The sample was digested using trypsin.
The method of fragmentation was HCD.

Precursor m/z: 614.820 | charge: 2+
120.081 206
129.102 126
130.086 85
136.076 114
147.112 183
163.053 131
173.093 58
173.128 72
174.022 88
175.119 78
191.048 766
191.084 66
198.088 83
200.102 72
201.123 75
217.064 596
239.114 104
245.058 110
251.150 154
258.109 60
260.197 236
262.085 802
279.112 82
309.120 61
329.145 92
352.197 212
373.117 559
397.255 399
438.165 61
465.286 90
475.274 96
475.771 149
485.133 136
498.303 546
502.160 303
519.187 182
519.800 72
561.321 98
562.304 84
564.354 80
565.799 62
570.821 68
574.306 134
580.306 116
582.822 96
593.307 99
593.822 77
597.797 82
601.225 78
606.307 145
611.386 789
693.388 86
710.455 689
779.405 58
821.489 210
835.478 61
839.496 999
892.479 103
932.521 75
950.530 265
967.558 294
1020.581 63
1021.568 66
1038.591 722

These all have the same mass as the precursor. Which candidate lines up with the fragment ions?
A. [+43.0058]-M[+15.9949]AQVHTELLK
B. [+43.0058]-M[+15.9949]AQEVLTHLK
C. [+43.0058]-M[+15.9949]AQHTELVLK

[+43.0058]-M[+15.9949]AQEVLTHLK, listed as B.

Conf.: high, 99%
Interpreted peaks:
- y7, 839.496
- b2, 262.085
- y5, 611.386
- b1, 191.048
- y9, 1038.591
- y6, 710.455
- b3-NH3, 373.117
- y4, 498.303
- y3, 397.255
- b4-NH3, 502.160
- y8, 967.558
- y8-NH3, 950.530
- y2, 260.197
- int(LTH), 352.197
- y7-H2O, 821.489
- y1, 147.112
- b4, 519.187
- int(HL), 251.150
- y8-NH3(2+), 475.771
- precursor-NH3(2+), 606.307
- a1, 163.053
- y1-H2O, 129.102
- int(TH), 239.114
- precursor-CH4SO(2+), 582.822
- y8-H2O(2+), 475.274
- int(AQE), 329.145
- y1-NH3, 130.086
- b2-CH4SO, 198.088
- b5-NH3, 601.225
- y9(2+), 519.800
- int(AQ), 200.102
- y9-NH3, 1021.568
- y9-H2O, 1020.581
- int(QE), 258.109